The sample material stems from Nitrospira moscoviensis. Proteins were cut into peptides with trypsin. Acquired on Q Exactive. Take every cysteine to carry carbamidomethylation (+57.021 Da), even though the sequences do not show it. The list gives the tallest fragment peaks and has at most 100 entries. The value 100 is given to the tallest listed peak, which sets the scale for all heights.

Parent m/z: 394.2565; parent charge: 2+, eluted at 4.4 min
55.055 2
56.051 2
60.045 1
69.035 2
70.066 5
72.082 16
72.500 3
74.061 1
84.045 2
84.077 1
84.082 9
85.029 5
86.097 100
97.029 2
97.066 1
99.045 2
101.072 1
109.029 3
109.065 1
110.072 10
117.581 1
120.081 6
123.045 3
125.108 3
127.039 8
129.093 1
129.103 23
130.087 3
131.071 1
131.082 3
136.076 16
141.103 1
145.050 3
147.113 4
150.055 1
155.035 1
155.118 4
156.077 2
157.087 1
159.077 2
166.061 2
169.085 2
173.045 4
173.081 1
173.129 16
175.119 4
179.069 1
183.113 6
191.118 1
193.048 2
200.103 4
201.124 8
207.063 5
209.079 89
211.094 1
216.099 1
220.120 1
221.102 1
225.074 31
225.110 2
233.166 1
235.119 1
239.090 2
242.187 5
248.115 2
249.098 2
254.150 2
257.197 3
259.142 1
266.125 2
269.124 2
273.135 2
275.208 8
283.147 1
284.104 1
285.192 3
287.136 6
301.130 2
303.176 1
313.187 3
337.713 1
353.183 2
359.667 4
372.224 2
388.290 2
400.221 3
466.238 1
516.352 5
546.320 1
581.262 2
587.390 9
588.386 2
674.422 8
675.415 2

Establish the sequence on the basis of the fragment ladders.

The neutral mass calculated from the precursor m/z 394.2565 and charge 2+ is 786.498 Da.

The y ladder begins at 19.018 (water plus a proton) and is read from the C-terminus:
y1 147.113: +128.095 = K
y2 275.208: +128.095 = K
y3 388.290: +113.082 = L/I
y? 516.352: +128.062 = possibly Q, or A + G
y? 587.390: +71.038 = A
y? 674.422: +87.032 = S
Interval from the last y ion to the full peptide (MH+): 113.08 = L/I

b series from the N-terminal end, starting value H+ (1.007):
b2 201.124: +200.117 = possibly L/I + S, or T + V
b? 400.221: +199.097 = possibly A + Q
The gap from the last b ion to the whole peptide (MH+, less water) is 369.27, which corresponds to residues not identified by this step

So far the sequence reads LSA{128.062}LKK, with masses in place of the unread parts. I and L are not distinguished.

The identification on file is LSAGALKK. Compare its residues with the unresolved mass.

128.062 = GA (calculated 128.059)
The whole peptide comes to 786.496 Da, against 786.498 measured.

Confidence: firm, 99%
Peak identities:
m/z 147.113: y1
m/z 275.208: y2
m/z 388.290: y3
m/z 516.352: y5
m/z 587.390: y6
m/z 674.422: y7
m/z 337.713: y7^2
m/z 201.124: b2
m/z 400.221: b5
m/z 129.103: y1-H2O
m/z 130.087: y1-NH3
m/z 257.197: y2-H2O
m/z 183.113: b2-H2O
m/z 254.150: b3-H2O
m/z 173.129: a2
m/z 372.224: a5
m/z 200.103: int(AGA)
m/z 216.099: int(SAG)
m/z 287.136: int(SAGA)
m/z 313.187: int(AGAL)
m/z 60.045: immonium S
m/z 84.082: immonium K-NH3
m/z 86.097: immonium L/I